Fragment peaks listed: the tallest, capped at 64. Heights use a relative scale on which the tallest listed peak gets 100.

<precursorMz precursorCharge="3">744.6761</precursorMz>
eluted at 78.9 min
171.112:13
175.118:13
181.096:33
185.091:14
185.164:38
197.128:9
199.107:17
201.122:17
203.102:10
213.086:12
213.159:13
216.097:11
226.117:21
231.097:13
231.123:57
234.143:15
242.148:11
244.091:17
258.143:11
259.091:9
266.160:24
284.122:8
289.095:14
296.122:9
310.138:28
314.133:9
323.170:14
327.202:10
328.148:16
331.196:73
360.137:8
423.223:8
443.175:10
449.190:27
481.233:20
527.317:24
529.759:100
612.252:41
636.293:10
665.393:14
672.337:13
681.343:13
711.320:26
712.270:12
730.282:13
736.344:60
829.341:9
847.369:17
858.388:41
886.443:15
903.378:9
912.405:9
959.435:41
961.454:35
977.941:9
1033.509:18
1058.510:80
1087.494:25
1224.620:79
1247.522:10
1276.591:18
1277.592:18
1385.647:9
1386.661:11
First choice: ETTEESAVPTEPPQPSEFEK - good
Cleavages seen: 6 of 19
Source protein: Pre-mRNA-processing factor 39 (PRPF39, A0A671YNW2)
Position in protein: 173-192
Species: Sparus aurata
Order not fixed by the main ion series: E1-T2, T3-V8, P9-E11, P13-Q14, P15-E17, F18-K20
Ions assigned:
203.10 a2
213.09 b2-H2O
231.10 b2
258.14 y2-H2O
310.14 internal PTE-H2O
314.13 b3-H2O
323.17 internal PPQ
328.15 internal PTE
360.14 internal TEE
423.22 y3
443.18 b4-H2O
481.23 y8^2+
529.76 y9^2+
636.29 y11-NH3^2+
730.28 b7-H2O
736.34 y6
847.37 b8
961.45 y8
1058.51 y9
1385.65 y12
1386.66 y12 M+1
Probably co-isolated: LVNEFNNMPVPSK, 2+, precursor 744.88. Ions: b2 213.16, y2 234.14, b3 327.20, y3 331.20, y5 527.32, y8 886.44, y9 1033.51, y11 1276.59

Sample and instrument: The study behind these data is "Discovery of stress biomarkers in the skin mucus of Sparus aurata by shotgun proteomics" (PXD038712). The sample was taken from Sparus aurata. Recorded for this sample: material: skin mucus; treatment: hypoxia. Proteolysis was carried out with trypsin. The instrument used was Q Exactive.